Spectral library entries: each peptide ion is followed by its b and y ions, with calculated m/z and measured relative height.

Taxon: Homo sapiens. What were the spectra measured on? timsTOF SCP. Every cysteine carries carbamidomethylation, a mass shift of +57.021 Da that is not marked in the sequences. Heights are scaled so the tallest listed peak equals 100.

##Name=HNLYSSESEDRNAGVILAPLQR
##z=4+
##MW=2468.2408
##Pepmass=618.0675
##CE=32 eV
#Mass|abundance (%)|assignment
830.372|64|b15 2+
810.520|68|y7
780.837|98|b14 2+
697.436|100|y6
615.289|38|b5
584.352|66|y5
513.314|80|y4
416.262|33|y3
365.193|78|b3
303.178|67|y2
//

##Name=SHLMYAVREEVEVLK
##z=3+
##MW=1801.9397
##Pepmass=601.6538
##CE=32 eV
#Mass|abundance (%)|assignment
1334.731|14|y11
1216.578|27|b10
1087.535|27|b9
802.392|37|b7
789.932|49|y13 2+
772.382|53|b13 2+
733.390|83|y12 2+
722.848|51|b12 2+
667.869|46|y11 2+
658.327|43|b11 2+
632.286|27|b5
608.793|33|b10 2+
587.376|31|y5
586.338|42|y10 2+
544.271|41|b9 2+
488.308|32|y4
469.223|27|b4
359.265|38|y3
338.182|100|b3
260.197|43|y2
225.098|17|b2
//

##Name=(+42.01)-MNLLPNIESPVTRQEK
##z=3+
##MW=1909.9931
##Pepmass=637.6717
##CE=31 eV
#Mass|abundance (%)|assignment
1397.738|45|y12
1300.686|56|y11
1073.559|48|y9
818.430|95|b14 2+
755.915|74|y13 2+
699.373|100|y12 2+
650.846|77|y11 2+
401.185|63|b3
288.101|89|b2
//

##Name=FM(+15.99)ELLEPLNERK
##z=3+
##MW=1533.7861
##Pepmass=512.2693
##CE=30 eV
#Mass|abundance (%)|assignment
885.479|96|y7
779.364|39|b6
756.436|64|y6
659.383|67|y5
556.327|72|y9 2+
546.299|51|y4
537.238|58|b4
499.785|32|y8 2+
432.257|56|y3
424.154|76|b3
378.722|100|y6 2+
295.111|94|b2
//